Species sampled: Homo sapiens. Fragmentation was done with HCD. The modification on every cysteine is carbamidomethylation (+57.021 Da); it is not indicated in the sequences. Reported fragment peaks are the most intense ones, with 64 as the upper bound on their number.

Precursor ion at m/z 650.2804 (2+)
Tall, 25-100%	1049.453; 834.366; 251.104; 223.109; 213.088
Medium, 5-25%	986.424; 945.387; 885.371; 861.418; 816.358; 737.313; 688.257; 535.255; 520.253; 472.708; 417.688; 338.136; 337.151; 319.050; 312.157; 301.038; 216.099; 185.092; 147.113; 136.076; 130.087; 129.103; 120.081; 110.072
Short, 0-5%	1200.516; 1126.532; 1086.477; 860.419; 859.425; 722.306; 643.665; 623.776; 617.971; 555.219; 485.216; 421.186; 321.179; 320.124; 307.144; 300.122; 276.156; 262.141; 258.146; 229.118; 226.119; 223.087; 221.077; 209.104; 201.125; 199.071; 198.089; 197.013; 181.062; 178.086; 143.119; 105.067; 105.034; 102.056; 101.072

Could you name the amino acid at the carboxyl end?
Lysine, K.

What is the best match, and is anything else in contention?
* SYSQPSDSWDK, probability 0.99

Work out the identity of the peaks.
147.113 (y(1)), 262.141 (y(2)), 535.255 (y(4)), 737.313 (y(6)), 834.366 (y(7)), 417.688 (y(7)^2), 1049.453 (y(9)), 251.104 (b(2)), 338.136 (b(3)), 129.103 (y(1)-18), 130.087 (y(1)-17), 816.358 (y(7)-18), 472.708 (y(8)-18^2), 320.124 (b(3)-18), 223.109 (a(2)), 185.092 (internal-PS), 198.089 (internal-SQ-18), 216.099 (internal-SQ), 226.119 (internal-QP), 300.122 (internal-PSD), 688.257 (internal-PSDSWD), 101.072 (immonium Q), 136.076 (immonium Y)

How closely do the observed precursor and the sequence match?
Expected m/z 650.2780; deviation +3.6 ppm.

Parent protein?
Twinfilin-1 (TWF1, Q12792), residues 41 to 51.

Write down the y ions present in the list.
y1, y2, y4, y6, y7 and y9.